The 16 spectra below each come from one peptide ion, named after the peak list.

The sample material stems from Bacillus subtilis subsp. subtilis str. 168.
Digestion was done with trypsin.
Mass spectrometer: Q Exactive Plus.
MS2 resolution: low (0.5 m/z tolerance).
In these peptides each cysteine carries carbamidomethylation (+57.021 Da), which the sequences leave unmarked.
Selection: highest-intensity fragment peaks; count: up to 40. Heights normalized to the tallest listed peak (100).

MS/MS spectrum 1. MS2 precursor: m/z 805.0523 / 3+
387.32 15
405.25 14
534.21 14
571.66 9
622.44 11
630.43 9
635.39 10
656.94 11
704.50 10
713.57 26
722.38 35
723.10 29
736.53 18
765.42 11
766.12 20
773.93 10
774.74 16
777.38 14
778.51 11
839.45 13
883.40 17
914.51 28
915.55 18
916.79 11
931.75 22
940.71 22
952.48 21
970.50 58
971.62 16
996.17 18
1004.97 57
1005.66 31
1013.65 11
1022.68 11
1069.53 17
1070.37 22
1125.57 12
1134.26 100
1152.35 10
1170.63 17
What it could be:
1) KQIPNPTTSFESISM[Oxidation]TTEEEK: near certain, 99%
Mass error: -0.6 ppm
Share of listed intensity explained: 68%
Taxon: Bacillus subtilis
What each peak is: 405.25 [y3]; 534.21 [y4]; 622.44 [b11^2]; 635.39 [y5]; 656.94 [b12-18^2]; 713.57 [b13-18^2]; 722.38 [b13^2]; 736.53 [y6]; 766.12 [b14^2]; 839.45 [b15^2]; 883.40 [y7]; 931.75 [b17-18^2]; 940.71 [b17^2]; 952.48 [y8-18]; 970.50 [y8]; 971.62 [y8 isotope]; 996.17 [b18-18^2]; 1004.97 [b18^2]; 1013.65 [y18-18^2]; 1022.68 [y18^2]; 1069.53 [b19^2]; 1134.26 [b20^2]; 1170.63 [y10]

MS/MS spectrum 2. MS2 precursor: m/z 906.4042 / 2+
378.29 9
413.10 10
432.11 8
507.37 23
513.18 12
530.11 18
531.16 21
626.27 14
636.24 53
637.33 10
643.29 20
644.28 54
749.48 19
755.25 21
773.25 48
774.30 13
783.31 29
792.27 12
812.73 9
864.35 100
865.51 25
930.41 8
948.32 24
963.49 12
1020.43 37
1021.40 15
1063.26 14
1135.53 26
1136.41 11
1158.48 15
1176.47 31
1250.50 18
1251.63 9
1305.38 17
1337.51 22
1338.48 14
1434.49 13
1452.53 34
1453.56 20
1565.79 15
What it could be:
1) VFIDSDDGVDIEECAK: near certain, 99%
Mass error: +0.4 ppm
Share of listed intensity explained: 68%
Taxon: Bacillus subtilis
What each peak is: 378.29 [y3]; 507.37 [y4]; 636.24 [y5]; 637.33 [y5 isotope]; 749.48 [y6]; 783.31 [y14^2]; 792.27 [b7]; 864.35 [y7]; 865.51 [y7 isotope]; 930.41 [b9-18]; 948.32 [b9]; 963.49 [y8]; 1020.43 [y9]; 1021.40 [y9 isotope]; 1135.53 [y10]; 1136.41 [y10 isotope]; 1158.48 [b11-18]; 1176.47 [b11]; 1250.50 [y11]; 1251.63 [y11 isotope]; 1337.51 [y12]; 1338.48 [y12 isotope]; 1434.49 [b13 or y13-18]; 1452.53 [y13]; 1453.56 [y13 isotope]; 1565.79 [y14]

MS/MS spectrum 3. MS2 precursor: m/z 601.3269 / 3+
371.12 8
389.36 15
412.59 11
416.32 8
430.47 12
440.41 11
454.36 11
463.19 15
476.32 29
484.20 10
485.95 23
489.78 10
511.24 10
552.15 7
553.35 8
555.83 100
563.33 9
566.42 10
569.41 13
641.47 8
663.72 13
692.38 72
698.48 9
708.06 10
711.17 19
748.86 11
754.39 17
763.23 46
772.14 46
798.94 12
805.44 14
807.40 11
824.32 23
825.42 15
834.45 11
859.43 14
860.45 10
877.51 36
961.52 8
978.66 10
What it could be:
1) IQELINLTNASESTIR: near certain, 99%
Mass error: +0.4 ppm
Share of listed intensity explained: 67%
Taxon: Bacillus subtilis
What each peak is: 371.12 [b3]; 389.36 [y3]; 454.36 [b8-18^2]; 463.19 [b8^2]; 476.32 [y4]; 484.20 [b4]; 489.78 [y9^2]; 555.83 [b10^2]; 569.41 [a5]; 663.72 [b12^2]; 692.38 [y6]; 698.48 [b13-18^2]; 763.23 [y7]; 772.14 [y14-18^2]; 807.40 [b7-17]; 824.32 [b7]; 825.42 [b7 isotope]; 877.51 [y8]; 978.66 [y9]

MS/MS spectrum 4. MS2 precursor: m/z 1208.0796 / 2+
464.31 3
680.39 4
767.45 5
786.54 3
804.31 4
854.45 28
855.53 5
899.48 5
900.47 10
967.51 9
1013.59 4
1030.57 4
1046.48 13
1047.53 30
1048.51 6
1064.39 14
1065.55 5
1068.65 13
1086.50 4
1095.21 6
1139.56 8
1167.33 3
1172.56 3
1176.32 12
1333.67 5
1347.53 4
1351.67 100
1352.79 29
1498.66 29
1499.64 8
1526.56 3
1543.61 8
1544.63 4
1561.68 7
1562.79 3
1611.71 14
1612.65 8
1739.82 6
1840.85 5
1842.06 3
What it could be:
1) ILYANTQLM[Oxidation]PDATISSSETGMR: near certain, 99%
Mass error: -0.5 ppm
Share of listed intensity explained: 93%
Taxon: Bacillus subtilis
What each peak is: 464.31 [y4]; 680.39 [y6]; 767.45 [y7]; 786.54 [b7-18]; 804.31 [b7]; 854.45 [y8]; 855.53 [y8 isotope]; 899.48 [b8-18]; 900.47 [b8-17]; 967.51 [y9]; 1013.59 [y19^2]; 1046.48 [b9-18]; 1047.53 [b9-17]; 1048.51 [b9-17 isotope]; 1064.39 [b9]; 1065.55 [b9 isotope]; 1068.65 [y10]; 1095.21 [y20^2]; 1139.56 [y11]; 1333.67 [y13-18]; 1347.53 [b12]; 1351.67 [y13]; 1352.79 [y13 isotope]; 1498.66 [y14]; 1499.64 [y14 isotope]; 1543.61 [b14-18]; 1544.63 [b14-18 isotope]; 1561.68 [b14]; 1562.79 [b14 isotope]; 1611.71 [y15]; 1612.65 [y15 isotope]; 1739.82 [y16]; 1840.85 [y17]

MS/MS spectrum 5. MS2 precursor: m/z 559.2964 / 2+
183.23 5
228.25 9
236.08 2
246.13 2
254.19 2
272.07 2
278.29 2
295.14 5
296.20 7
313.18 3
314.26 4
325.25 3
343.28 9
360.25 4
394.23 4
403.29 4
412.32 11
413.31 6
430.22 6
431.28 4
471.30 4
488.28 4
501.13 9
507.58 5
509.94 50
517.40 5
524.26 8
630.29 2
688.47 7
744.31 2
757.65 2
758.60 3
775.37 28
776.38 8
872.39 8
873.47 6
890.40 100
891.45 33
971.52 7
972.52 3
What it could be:
1) VKDSEAQNVK: near certain, 99%
Mass error: +0.7 ppm
Share of listed intensity explained: 75%
Taxon: Bacillus subtilis
What each peak is: 228.25 [b2]; 246.13 [y2]; 325.25 [b3-18]; 343.28 [b3]; 360.25 [y3]; 412.32 [b4-18]; 430.22 [b4]; 471.30 [y4-17]; 488.28 [y4]; 509.94 [y9^2]; 630.29 [b6]; 688.47 [y6]; 775.37 [y7]; 776.38 [y7 isotope]; 890.40 [y8]; 891.45 [y8 isotope]; 971.52 [b9]; 972.52 [b9 isotope]

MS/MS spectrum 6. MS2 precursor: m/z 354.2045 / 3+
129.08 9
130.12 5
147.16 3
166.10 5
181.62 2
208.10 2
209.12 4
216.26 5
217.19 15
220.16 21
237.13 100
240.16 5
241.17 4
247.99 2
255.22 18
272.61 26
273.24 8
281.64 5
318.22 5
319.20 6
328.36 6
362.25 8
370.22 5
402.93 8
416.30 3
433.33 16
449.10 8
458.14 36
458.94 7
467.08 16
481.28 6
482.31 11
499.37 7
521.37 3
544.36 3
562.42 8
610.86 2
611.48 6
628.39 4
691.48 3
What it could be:
1) KQLEEASKK: near certain, 99%
Mass error: -0.7 ppm
Share of listed intensity explained: 37%
Taxon: Bacillus subtilis
What each peak is: 129.08 [y1-18 or b2^2]; 147.16 [y1]; 217.19 [y4^2]; 240.16 [b2-17]; 362.25 [y3]; 370.22 [b3]; 402.93 [y7^2]; 433.33 [y4]; 458.14 [b8^2]; 467.08 [y8^2]; 482.31 [b4-17]; 499.37 [b4]; 562.42 [y5]; 628.39 [b5]; 691.48 [y6]

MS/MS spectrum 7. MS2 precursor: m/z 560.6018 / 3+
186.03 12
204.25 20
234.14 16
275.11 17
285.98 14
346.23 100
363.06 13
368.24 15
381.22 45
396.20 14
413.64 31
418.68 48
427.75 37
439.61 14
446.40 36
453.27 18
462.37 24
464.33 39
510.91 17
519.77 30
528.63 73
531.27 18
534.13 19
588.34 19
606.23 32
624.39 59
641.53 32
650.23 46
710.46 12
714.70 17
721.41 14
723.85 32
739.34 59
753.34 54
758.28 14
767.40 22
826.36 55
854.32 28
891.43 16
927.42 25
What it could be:
1) NKDFTFTSDSGVFSK: near certain, 99%
Mass error: -0.2 ppm
Share of listed intensity explained: 64%
Taxon: Bacillus subtilis
What each peak is: 234.14 [y2]; 381.22 [y3]; 413.64 [y8^2]; 418.68 [b7-18^2]; 427.75 [b7^2]; 464.33 [y9^2]; 519.77 [b9-18^2]; 528.63 [b9^2]; 588.34 [y11^2 or b5-18]; 606.23 [b5]; 624.39 [y6]; 650.23 [b12^2]; 710.46 [y13-18^2]; 723.85 [b13^2]; 739.34 [y7]; 753.34 [b6]; 758.28 [b14-18^2]; 767.40 [b14^2]; 826.36 [y8]; 854.32 [b7]; 927.42 [y9]

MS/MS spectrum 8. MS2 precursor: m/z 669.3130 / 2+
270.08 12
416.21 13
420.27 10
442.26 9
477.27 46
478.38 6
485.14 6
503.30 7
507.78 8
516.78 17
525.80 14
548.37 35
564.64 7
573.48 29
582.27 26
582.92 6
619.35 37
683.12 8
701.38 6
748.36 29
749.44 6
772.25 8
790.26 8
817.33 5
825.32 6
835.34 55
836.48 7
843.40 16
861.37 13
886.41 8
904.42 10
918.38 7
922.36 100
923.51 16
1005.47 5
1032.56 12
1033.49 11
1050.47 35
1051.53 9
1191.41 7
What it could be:
1) SSIQSSEAAGSGEK: near certain, 99%
Mass error: +0.6 ppm
Share of listed intensity explained: 89%
Taxon: Bacillus subtilis
What each peak is: 270.08 [b3-18]; 416.21 [b4]; 420.27 [y4]; 477.27 [y5]; 478.38 [y5 isotope]; 485.14 [b5-18]; 503.30 [b5]; 516.78 [y11-18^2]; 525.80 [y11^2]; 548.37 [y6]; 573.48 [y12-18^2]; 582.27 [y12^2]; 619.35 [y7]; 701.38 [b7-18]; 748.36 [y8]; 749.44 [y8 isotope]; 772.25 [b8-18]; 790.26 [b8]; 817.33 [y9-18]; 835.34 [y9]; 836.48 [y9 isotope]; 843.40 [b9-18]; 861.37 [b9]; 904.42 [y10-18]; 918.38 [b10]; 922.36 [y10]; 923.51 [y10 isotope]; 1005.47 [b11]; 1050.47 [y11]; 1051.53 [y11 isotope]; 1191.41 [b13]

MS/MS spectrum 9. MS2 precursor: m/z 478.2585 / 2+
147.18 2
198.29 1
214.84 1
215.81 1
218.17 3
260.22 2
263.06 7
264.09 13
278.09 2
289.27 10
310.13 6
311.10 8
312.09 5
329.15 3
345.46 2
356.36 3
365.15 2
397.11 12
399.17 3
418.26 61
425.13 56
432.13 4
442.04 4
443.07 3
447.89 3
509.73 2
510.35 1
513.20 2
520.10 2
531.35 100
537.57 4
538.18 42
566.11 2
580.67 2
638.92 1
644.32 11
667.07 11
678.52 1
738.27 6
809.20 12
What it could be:
1) [Gln->pyro-Glu]-QAEILEAAK: near certain, 99%
Mass error: +0.2 ppm
Share of listed intensity explained: 79%
Taxon: Bacillus subtilis
What each peak is: 147.18 [y1]; 218.17 [y2]; 289.27 [y3]; 397.11 [a4]; 418.26 [y4]; 425.13 [b4]; 520.10 [b5-18]; 531.35 [y5]; 538.18 [b5]; 644.32 [y6]; 667.07 [b6]; 738.27 [b7]; 809.20 [b8]

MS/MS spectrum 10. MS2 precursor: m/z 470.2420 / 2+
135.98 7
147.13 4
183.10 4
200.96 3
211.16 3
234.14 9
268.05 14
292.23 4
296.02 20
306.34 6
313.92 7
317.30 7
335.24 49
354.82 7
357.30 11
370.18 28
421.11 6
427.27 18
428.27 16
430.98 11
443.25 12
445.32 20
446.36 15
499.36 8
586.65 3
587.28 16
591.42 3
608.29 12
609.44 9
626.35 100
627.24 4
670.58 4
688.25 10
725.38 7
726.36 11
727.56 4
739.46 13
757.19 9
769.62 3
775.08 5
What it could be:
1) EAIYQTSK: near certain, 99%
Mass error: -1.6 ppm
Share of listed intensity explained: 61%
Taxon: Bacillus subtilis
What each peak is: 135.98 [Imm-Y]; 147.13 [y1]; 183.10 [b2-18]; 200.96 [b2]; 234.14 [y2]; 296.02 [b3-18]; 317.30 [y3-18]; 335.24 [y3]; 370.18 [y6^2]; 445.32 [y4-18]; 587.28 [b5-18]; 608.29 [y5-18]; 626.35 [y5]; 627.24 [y5 isotope]; 688.25 [b6-18]; 739.46 [y6]

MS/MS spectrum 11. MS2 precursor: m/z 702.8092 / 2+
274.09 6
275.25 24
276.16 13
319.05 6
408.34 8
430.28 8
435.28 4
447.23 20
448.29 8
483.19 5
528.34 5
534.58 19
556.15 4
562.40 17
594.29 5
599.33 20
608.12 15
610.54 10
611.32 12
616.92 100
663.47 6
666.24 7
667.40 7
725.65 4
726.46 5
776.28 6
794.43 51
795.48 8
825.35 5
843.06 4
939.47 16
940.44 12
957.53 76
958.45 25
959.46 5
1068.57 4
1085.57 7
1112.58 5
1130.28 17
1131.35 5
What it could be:
1) GDFQYTMDGDKK: near certain, 99%
Mass error: +0.8 ppm
Share of listed intensity explained: 72%
Taxon: Bacillus subtilis
What each peak is: 275.25 [y2]; 447.23 [y4]; 448.29 [b4]; 534.58 [y9-18^2]; 562.40 [y5]; 594.29 [b5-17]; 608.12 [y10-18^2]; 611.32 [b5]; 616.92 [y10^2]; 794.43 [y7]; 795.48 [y7 isotope]; 825.35 [b7-18]; 939.47 [y8-18]; 957.53 [y8]; 958.45 [b8]; 959.46 [b8 isotope]; 1068.57 [y9-17]; 1085.57 [y9]; 1112.58 [b10-18]

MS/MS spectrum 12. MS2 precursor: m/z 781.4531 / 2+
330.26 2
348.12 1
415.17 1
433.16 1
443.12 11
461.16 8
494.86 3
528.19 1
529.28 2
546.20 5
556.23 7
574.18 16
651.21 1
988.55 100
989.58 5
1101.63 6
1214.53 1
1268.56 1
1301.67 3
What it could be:
1) FISLIPQDQLLFK: very likely, 90%
Mass error: +0.1 ppm
Share of listed intensity explained: 94%
Taxon: Bacillus subtilis
What each peak is: 348.12 [b3]; 443.12 [b4-18]; 461.16 [b4]; 494.86 [y8^2]; 546.20 [a5]; 556.23 [b5-18]; 574.18 [b5]; 988.55 [y8]; 989.58 [y8 isotope]; 1101.63 [y9]; 1268.56 [b11]; 1301.67 [y11]

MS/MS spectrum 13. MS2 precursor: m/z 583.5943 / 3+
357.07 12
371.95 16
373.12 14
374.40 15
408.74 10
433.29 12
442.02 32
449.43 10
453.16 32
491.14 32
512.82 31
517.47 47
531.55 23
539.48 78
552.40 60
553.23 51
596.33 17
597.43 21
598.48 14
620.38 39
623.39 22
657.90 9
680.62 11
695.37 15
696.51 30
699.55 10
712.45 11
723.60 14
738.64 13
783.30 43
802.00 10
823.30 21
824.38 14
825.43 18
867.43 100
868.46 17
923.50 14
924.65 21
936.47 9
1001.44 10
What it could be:
1) FDTAGQYVEDDDFVK: very likely, 90%
Mass error: +1.9 ppm
Share of listed intensity explained: 28%
Taxon: Bacillus subtilis
What each peak is: 442.02 [b8^2]; 620.38 [b6]; 623.39 [y5]; 657.90 [y11^2]; 738.64 [y6]; 783.30 [b7]; 867.43 [y7]; 868.46 [y7 isotope]

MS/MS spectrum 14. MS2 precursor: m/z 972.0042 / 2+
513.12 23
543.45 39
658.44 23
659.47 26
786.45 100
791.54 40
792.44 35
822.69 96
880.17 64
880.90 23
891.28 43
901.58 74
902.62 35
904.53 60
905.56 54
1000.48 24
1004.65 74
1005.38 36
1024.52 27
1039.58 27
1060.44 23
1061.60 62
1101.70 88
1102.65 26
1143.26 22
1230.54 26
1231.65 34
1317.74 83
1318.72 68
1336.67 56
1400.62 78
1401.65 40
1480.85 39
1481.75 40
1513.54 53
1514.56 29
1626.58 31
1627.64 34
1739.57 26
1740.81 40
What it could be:
1) AIDYYSETVDKDILLGK: near certain, 99%
Mass error: +0.2 ppm
Share of listed intensity explained: 55%
Taxon: Bacillus subtilis
What each peak is: 543.45 [y5]; 658.44 [y6]; 659.47 [y12^2]; 786.45 [y7]; 822.69 [y14^2]; 880.17 [y15^2]; 901.58 [y8]; 902.62 [y8 isotope]; 1000.48 [y9]; 1024.52 [b9-18]; 1101.70 [y10]; 1102.65 [y10 isotope]; 1230.54 [y11]; 1317.74 [y12]; 1318.72 [y12 isotope]; 1400.62 [b12]; 1401.65 [b12 isotope]; 1480.85 [y13]; 1481.75 [y13 isotope]

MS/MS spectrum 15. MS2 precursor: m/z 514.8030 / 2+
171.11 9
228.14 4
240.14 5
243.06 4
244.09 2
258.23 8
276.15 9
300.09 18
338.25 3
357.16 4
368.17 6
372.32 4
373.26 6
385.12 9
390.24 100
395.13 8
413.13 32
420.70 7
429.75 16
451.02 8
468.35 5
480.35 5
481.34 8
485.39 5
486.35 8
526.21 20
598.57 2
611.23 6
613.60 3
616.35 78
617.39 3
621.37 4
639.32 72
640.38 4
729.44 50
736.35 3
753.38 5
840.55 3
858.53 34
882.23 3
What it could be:
1) GLEILINEK: near certain, 99%
Mass error: +0.1 ppm
Share of listed intensity explained: 85%
Taxon: Bacillus subtilis
What each peak is: 171.11 [b2]; 258.23 [y2-18]; 276.15 [y2]; 300.09 [b3]; 372.32 [y3-18]; 373.26 [y3-17]; 390.24 [y3]; 395.13 [b4-18]; 413.13 [b4]; 429.75 [y7^2]; 485.39 [y4-18]; 486.35 [y8^2 or y4-17]; 526.21 [b5]; 616.35 [y5]; 617.39 [y5 isotope]; 621.37 [b6-18]; 639.32 [b6]; 640.38 [b6 isotope]; 729.44 [y6]; 736.35 [b7-17]; 753.38 [b7]; 840.55 [y7-18]; 858.53 [y7]

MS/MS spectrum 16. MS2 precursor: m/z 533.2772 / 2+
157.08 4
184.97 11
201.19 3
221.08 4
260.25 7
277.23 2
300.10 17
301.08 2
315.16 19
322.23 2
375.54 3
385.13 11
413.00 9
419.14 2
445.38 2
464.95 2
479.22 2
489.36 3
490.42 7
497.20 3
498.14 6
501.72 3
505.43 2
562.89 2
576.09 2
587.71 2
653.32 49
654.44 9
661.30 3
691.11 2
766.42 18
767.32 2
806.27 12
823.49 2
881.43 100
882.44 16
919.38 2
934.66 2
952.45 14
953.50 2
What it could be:
1) IADIYDDLK: near certain, 99%
Mass error: +0.8 ppm
Share of listed intensity explained: 77%
Taxon: Bacillus subtilis
What each peak is: 157.08 [a2]; 184.97 [b2]; 260.25 [y2]; 300.10 [b3]; 413.00 [b4]; 490.42 [y4]; 653.32 [y5]; 654.44 [y5 isotope]; 766.42 [y6]; 767.32 [y6 isotope]; 806.27 [b7]; 881.43 [y7]; 882.44 [y7 isotope]; 952.45 [y8]; 953.50 [y8 isotope]